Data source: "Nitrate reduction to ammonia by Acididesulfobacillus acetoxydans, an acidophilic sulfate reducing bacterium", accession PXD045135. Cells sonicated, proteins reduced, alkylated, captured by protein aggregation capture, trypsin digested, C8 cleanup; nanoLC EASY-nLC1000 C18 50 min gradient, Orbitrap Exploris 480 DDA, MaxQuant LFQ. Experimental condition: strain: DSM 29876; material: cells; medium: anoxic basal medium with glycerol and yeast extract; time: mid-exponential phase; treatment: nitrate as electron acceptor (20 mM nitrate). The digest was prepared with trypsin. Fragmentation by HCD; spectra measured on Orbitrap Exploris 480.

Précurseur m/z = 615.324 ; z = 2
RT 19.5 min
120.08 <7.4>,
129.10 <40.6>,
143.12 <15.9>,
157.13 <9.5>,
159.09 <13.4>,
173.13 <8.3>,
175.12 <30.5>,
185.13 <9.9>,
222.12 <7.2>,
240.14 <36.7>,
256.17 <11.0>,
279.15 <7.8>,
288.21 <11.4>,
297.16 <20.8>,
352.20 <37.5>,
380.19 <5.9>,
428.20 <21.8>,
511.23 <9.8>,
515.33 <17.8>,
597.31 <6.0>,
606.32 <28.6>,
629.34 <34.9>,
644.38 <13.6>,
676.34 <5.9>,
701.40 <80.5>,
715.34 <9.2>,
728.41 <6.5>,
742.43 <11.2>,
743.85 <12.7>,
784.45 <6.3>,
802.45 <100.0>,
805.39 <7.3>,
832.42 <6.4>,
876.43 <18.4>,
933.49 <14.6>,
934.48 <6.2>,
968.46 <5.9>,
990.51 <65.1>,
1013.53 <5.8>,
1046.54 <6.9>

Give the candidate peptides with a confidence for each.
(-17.03)-QKGMTGENLLR [99%]

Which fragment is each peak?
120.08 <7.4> ?,
129.10 <40.6> ?,
143.12 <15.9> ?,
157.13 <9.5> ?,
159.09 <13.4> ?,
173.13 <8.3> ?,
175.12 <30.5> y1,
185.13 <9.9> ?,
222.12 <7.2> b2-H2O,
240.14 <36.7> b2,
256.17 <11.0> ?,
279.15 <7.8> b3-H2O,
288.21 <11.4> y2,
297.16 <20.8> b3,
352.20 <37.5> ?,
380.19 <5.9> ?,
428.20 <21.8> b4,
511.23 <9.8> b5-H2O,
515.33 <17.8> y4,
597.31 <6.0> ?,
606.32 <28.6> precursor-H2O²⁺,
629.34 <34.9> ?,
644.38 <13.6> y5,
676.34 <5.9> ?,
701.40 <80.5> y6,
715.34 <9.2> ?,
728.41 <6.5> ?,
742.43 <11.2> ?,
743.85 <12.7> ?,
784.45 <6.3> ?,
802.45 <100.0> y7,
805.39 <7.3> ?,
832.42 <6.4> ?,
876.43 <18.4> ?,
933.49 <14.6> y8,
934.48 <6.2> ?,
968.46 <5.9> ?,
990.51 <65.1> y9,
1013.53 <5.8> ?,
1046.54 <6.9> ?
Probable co-eluting peptide: ALAVAEVNAGMGK [z=2] - b2 185.13, b3 256.17, y8 805.39, y9 876.43, y11 1046.54